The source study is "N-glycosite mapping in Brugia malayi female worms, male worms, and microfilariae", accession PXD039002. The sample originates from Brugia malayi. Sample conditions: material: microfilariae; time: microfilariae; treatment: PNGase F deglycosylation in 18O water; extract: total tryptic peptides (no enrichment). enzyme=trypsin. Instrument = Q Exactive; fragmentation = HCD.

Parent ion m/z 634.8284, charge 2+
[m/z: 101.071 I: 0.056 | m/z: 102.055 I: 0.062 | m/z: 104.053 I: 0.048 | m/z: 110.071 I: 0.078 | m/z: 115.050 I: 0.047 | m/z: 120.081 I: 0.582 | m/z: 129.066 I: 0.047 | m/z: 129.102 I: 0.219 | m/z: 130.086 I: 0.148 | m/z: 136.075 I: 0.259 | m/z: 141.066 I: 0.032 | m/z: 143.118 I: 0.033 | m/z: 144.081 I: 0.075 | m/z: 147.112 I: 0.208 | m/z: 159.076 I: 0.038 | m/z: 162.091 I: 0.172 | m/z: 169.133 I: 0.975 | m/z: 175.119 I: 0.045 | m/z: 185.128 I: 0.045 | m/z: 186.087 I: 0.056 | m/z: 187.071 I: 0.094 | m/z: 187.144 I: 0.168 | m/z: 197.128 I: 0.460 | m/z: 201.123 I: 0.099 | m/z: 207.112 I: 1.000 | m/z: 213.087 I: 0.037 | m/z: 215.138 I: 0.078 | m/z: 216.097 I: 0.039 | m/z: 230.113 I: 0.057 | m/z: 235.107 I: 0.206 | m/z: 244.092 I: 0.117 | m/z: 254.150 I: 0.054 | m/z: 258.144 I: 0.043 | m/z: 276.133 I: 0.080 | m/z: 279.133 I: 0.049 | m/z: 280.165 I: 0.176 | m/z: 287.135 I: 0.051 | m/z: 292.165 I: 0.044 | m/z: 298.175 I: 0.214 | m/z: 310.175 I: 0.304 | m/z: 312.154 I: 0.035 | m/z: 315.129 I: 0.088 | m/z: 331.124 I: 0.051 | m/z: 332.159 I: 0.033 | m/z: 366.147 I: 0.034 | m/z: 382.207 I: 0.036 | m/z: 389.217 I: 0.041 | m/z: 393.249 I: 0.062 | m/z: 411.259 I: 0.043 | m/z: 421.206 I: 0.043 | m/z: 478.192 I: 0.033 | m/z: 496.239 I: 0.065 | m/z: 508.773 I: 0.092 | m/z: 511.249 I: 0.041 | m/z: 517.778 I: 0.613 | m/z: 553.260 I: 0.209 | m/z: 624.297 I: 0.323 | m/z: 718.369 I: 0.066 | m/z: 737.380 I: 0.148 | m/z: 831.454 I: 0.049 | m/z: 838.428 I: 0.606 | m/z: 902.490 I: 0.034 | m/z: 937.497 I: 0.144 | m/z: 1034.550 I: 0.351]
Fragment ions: 147.11: y1; 310.18: y2; 496.24: y4; 553.26: y5; 624.30: y6; 737.38: y7; 838.43: y8; 937.50: y9; 1034.55: y10; 517.78: y10++; 235.11: b2; 332.16: b3; 129.10: y1-H2O; 130.09: y1-NH3; 292.17: y2-H2O; 421.21: y3-H2O; 508.77: y10-H2O++; 207.11: a2; 101.07: internal AG-CO; 115.05: internal GG; 129.07: internal AG; 159.08: internal GE-CO; 169.13: internal PV-CO; 185.13: internal IA; 186.09: internal AGG; 187.07: internal GE; 187.14: internal TI-CO; 197.13: internal PV; 201.12: internal VT; 215.14: internal TI; 244.09: internal GGE; 280.17: internal PVT-H2O; 298.18: internal PVT; 315.13: internal AGGE; 411.26: internal PVTI; 102.06: immonium E; 120.08: immonium F; 136.08: immonium Y
Leading candidate: SFPVTIAGGEYK, 0.99
Chemical formula: C59H89N13O18
Calculated monoisotopic mass: 1267.6449 Da
Bond coverage: 9 of 11
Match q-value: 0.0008
Protein's organism: Brugia malayi
Neutral mass: 1267.642 Da
Residues whose order the peaks leave open: S1-F2, G9-E10